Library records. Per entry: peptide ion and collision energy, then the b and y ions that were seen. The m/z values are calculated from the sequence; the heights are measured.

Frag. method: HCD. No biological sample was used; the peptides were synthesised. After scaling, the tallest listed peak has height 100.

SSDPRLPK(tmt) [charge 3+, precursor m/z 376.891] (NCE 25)
mz 175.071, rel_int 5, ann b(2)
mz 237.168, rel_int 1, ann y(2)^2
mz 376.276, rel_int 93, ann y(1)
mz 420.287, rel_int 100, ann y(5)^2
mz 473.328, rel_int 3, ann y(2)
mz 477.800, rel_int 3, ann y(6)^2
mz 521.316, rel_int 5, ann y(7)^2

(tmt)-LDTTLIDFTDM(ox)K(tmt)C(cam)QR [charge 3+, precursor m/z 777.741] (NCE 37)
mz 175.119, rel_int 38, ann y(1)
mz 303.178, rel_int 10, ann y(2)
mz 343.254, rel_int 42, ann b(1)
mz 410.737, rel_int 18, ann y(4)^2
mz 458.281, rel_int 90, ann b(2)
mz 463.208, rel_int 11, ann y(3)
mz 484.254, rel_int 35, ann y(5)^2
mz 541.768, rel_int 3, ann y(6)^2
mz 559.329, rel_int 24, ann b(3)
mz 660.377, rel_int 68, ann b(4)
mz 665.826, rel_int 29, ann y(8)^2
mz 723.339, rel_int 3, ann y(9)^2
mz 773.461, rel_int 84, ann b(5)
mz 820.466, rel_int 5, ann y(4)
mz 836.423, rel_int 3, ann y(11)^2
mz 886.545, rel_int 33, ann b(6)
mz 886.947, rel_int 3, ann y(12)^2
mz 935.008, rel_int 1, ann b(12)^2
mz 937.471, rel_int 6, ann y(13)^2
mz 967.501, rel_int 3, ann y(5)
mz 994.985, rel_int 4, ann y(14)^2
mz 1001.572, rel_int 100, ann b(7)
mz 1079.052, rel_int 8, ann b(14)^2
mz 1082.528, rel_int 3, ann y(6)
mz 1148.640, rel_int 8, ann b(8)
mz 1330.645, rel_int 1, ann y(8)
mz 1364.715, rel_int 24, ann b(10)

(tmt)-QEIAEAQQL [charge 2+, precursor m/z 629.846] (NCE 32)
mz 132.102, rel_int 4, ann y(1)
mz 260.160, rel_int 20, ann y(2)
mz 358.229, rel_int 5, ann b(1)
mz 388.219, rel_int 2, ann y(3)
mz 487.271, rel_int 20, ann b(2)
mz 600.355, rel_int 46, ann b(3)
mz 671.393, rel_int 57, ann b(4)
mz 800.435, rel_int 100, ann b(5)
mz 871.472, rel_int 59, ann b(6)
mz 999.531, rel_int 40, ann b(7)

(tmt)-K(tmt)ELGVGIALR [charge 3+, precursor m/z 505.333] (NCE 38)
mz 175.119, rel_int 72, ann y(1)
mz 288.203, rel_int 4, ann y(2)
mz 294.218, rel_int 10, ann b(1)^2
mz 343.221, rel_int 1, ann y(7)^2
mz 358.739, rel_int 43, ann b(2)^2
mz 359.240, rel_int 18, ann y(3)
mz 415.281, rel_int 13, ann b(3)^2
mz 443.792, rel_int 24, ann b(4)^2
mz 472.324, rel_int 3, ann y(4)
mz 493.326, rel_int 18, ann b(5)^2
mz 521.837, rel_int 100, ann b(6)^2
mz 529.346, rel_int 17, ann y(5)
mz 578.379, rel_int 47, ann b(7)^2
mz 587.428, rel_int 1, ann b(1)
mz 613.897, rel_int 39, ann b(8)^2
mz 628.414, rel_int 4, ann y(6)
mz 670.439, rel_int 9, ann b(9)^2
mz 685.436, rel_int 16, ann y(7)
mz 716.471, rel_int 1, ann b(2)
mz 798.520, rel_int 11, ann y(8)
mz 886.576, rel_int 2, ann b(4)
mz 927.562, rel_int 6, ann y(9)
mz 1042.666, rel_int 4, ann b(6)
mz 1155.750, rel_int 1, ann b(7)

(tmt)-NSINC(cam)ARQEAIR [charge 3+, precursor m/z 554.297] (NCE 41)
mz 175.119, rel_int 100, ann y(1)
mz 288.203, rel_int 8, ann y(2)
mz 344.213, rel_int 23, ann b(1)
mz 359.240, rel_int 33, ann y(3)
mz 386.725, rel_int 2, ann y(6)^2
mz 422.243, rel_int 4, ann y(7)^2
mz 431.245, rel_int 72, ann b(2)
mz 488.283, rel_int 17, ann y(4)
mz 523.274, rel_int 11, ann b(7)^2
mz 544.329, rel_int 35, ann b(3)
mz 559.280, rel_int 4, ann y(9)^2
mz 587.303, rel_int 7, ann b(8)^2
mz 615.822, rel_int 4, ann y(10)^2
mz 616.341, rel_int 32, ann y(5)
mz 651.825, rel_int 59, ann b(9)^2
mz 658.372, rel_int 34, ann b(4)
mz 687.343, rel_int 25, ann b(10)^2
mz 743.885, rel_int 11, ann b(11)^2
mz 818.403, rel_int 8, ann b(5)
mz 889.440, rel_int 7, ann b(6)
mz 1003.510, rel_int 2, ann y(8)
mz 1117.553, rel_int 4, ann y(9)
mz 1302.642, rel_int 8, ann b(9)

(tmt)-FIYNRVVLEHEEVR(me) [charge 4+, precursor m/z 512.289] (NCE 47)
mz 189.135, rel_int 89, ann y(1)
mz 288.203, rel_int 91, ann y(2)
mz 342.177, rel_int 16, ann y(5)^2
mz 377.239, rel_int 67, ann b(1)
mz 417.246, rel_int 42, ann y(3)
mz 427.242, rel_int 2, ann y(10)^3
mz 462.269, rel_int 100, ann b(5)^2
mz 490.323, rel_int 58, ann b(2)
mz 511.803, rel_int 39, ann b(6)^2
mz 546.288, rel_int 69, ann y(4)
mz 561.337, rel_int 46, ann b(7)^2
mz 617.879, rel_int 21, ann b(8)^2
mz 653.386, rel_int 23, ann b(3)
mz 682.400, rel_int 15, ann b(9)^2
mz 767.429, rel_int 10, ann b(4)
mz 812.390, rel_int 6, ann y(6)
mz 925.474, rel_int 4, ann y(7)
mz 1024.542, rel_int 3, ann y(8)

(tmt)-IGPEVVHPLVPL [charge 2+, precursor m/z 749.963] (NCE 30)
mz 229.155, rel_int 10, ann y(2)
mz 328.223, rel_int 2, ann y(3)
mz 343.254, rel_int 1, ann b(1)
mz 481.287, rel_int 19, ann b(7)^2
mz 529.813, rel_int 6, ann b(8)^2
mz 538.360, rel_int 4, ann y(5)
mz 586.355, rel_int 40, ann b(9)^2
mz 635.890, rel_int 100, ann b(10)^2
mz 675.419, rel_int 1, ann y(6)
mz 725.440, rel_int 2, ann b(5)
mz 824.508, rel_int 8, ann b(6)
mz 961.567, rel_int 14, ann b(7)
mz 1171.704, rel_int 1, ann b(9)
mz 1270.772, rel_int 3, ann b(10)

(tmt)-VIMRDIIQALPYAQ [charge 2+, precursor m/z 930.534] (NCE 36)
mz 147.076, rel_int 24, ann y(1)
mz 218.114, rel_int 23, ann y(2)
mz 329.239, rel_int 10, ann b(1)
mz 381.177, rel_int 5, ann y(3)
mz 442.323, rel_int 5, ann b(2)
mz 478.230, rel_int 36, ann y(4)
mz 535.833, rel_int 4, ann b(7)^2
mz 591.314, rel_int 3, ann y(5)
mz 599.863, rel_int 69, ann b(8)^2
mz 635.381, rel_int 100, ann b(9)^2
mz 691.923, rel_int 69, ann b(10)^2
mz 740.450, rel_int 15, ann b(11)^2
mz 821.981, rel_int 10, ann b(12)^2
mz 857.500, rel_int 4, ann b(13)^2
mz 1070.659, rel_int 6, ann b(7)
mz 1198.718, rel_int 10, ann b(8)
mz 1269.755, rel_int 27, ann b(9)
mz 1382.839, rel_int 24, ann b(10)
mz 1531.830, rel_int 4, ann y(13)

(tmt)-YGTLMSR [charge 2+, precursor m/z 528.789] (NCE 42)
mz 175.119, rel_int 100, ann y(1)
mz 262.151, rel_int 15, ann y(2)
mz 393.191, rel_int 5, ann y(3)
mz 393.234, rel_int 21, ann b(1)
mz 450.255, rel_int 22, ann b(2)
mz 506.276, rel_int 11, ann y(4)
mz 551.303, rel_int 85, ann b(3)
mz 607.323, rel_int 6, ann y(5)
mz 664.387, rel_int 74, ann b(4)
mz 795.427, rel_int 17, ann b(5)

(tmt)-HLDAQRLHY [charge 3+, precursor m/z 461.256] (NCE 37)
mz 182.081, rel_int 83, ann y(1)
mz 184.118, rel_int 17, ann b(1)^2
mz 298.174, rel_int 35, ann b(3)^2
mz 319.140, rel_int 25, ann y(2)
mz 367.229, rel_int 100, ann b(1)
mz 475.772, rel_int 79, ann b(6)^2
mz 480.313, rel_int 13, ann b(2)
mz 532.314, rel_int 14, ann b(7)^2
mz 588.325, rel_int 9, ann y(4)
mz 595.340, rel_int 47, ann b(3)
mz 666.377, rel_int 13, ann b(4)
mz 716.384, rel_int 10, ann y(5)
mz 787.421, rel_int 18, ann y(6)
mz 794.436, rel_int 8, ann b(5)
mz 902.448, rel_int 15, ann y(7)
mz 1015.532, rel_int 13, ann y(8)

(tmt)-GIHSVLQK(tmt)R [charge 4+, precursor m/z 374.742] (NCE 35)
mz 175.119, rel_int 60, ann y(1)
mz 266.692, rel_int 2, ann y(2)^2
mz 269.171, rel_int 20, ann b(3)^2
mz 287.192, rel_int 36, ann b(1)
mz 312.687, rel_int 13, ann b(4)^2
mz 330.721, rel_int 4, ann y(3)^2
mz 362.221, rel_int 4, ann b(5)^2
mz 366.231, rel_int 10, ann y(7)^3
mz 387.263, rel_int 32, ann y(4)^2
mz 400.276, rel_int 76, ann b(2)
mz 436.798, rel_int 28, ann y(5)^2
mz 480.314, rel_int 100, ann y(6)^2
mz 537.335, rel_int 4, ann b(3)
mz 548.843, rel_int 6, ann y(7)^2
mz 624.367, rel_int 2, ann b(4)